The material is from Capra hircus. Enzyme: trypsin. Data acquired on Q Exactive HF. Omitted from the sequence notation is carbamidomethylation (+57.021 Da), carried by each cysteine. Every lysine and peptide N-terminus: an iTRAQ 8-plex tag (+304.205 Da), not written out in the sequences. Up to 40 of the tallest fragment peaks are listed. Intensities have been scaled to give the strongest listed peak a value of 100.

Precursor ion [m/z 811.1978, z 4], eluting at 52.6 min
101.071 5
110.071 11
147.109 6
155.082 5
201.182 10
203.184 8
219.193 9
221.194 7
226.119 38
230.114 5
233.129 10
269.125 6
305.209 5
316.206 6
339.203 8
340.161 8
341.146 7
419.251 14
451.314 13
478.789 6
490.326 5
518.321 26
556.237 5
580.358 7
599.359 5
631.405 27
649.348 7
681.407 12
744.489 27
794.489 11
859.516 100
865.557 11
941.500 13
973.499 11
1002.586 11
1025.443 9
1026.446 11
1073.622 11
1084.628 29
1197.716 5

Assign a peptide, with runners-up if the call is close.
NVLLDPQLVPGGGASEM(ox)AVAHALTEK
Estimated probability: 0.99

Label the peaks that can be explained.
859.516 b5, 226.119 internal-PQ, 1084.628 b7, 631.405 b3, 744.489 b4, 518.321 b2, 419.251 b1, 941.500 y17-CH4SO^2, 451.314 y1, 681.407 y3, 1073.622 y7, 1002.586 y6, 794.489 y4, 973.499 y17^2, 110.071 Imm-H, 340.161 internal-PGGGA, 339.203 internal-PQL, 341.146 internal-DPQ, 580.358 y2, 269.125 internal-PGGG, 1197.716 b8, 101.071 Imm-Q, 305.209 whole tag, 490.326 a2, 155.082 internal-PG

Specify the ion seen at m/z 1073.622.
The m/z 1073.622 peak is y7, meaning the last 7 residues (AHALTEK), charge 1+.

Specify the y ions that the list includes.
y1, y2, y3, y4, y6, y7 and y17.

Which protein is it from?
T-complex protein 1 subunit gamma (CCT3, A0A452E968), residues 400 to 425; it is shared, with other genes numbering 2.

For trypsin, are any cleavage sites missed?
It has none.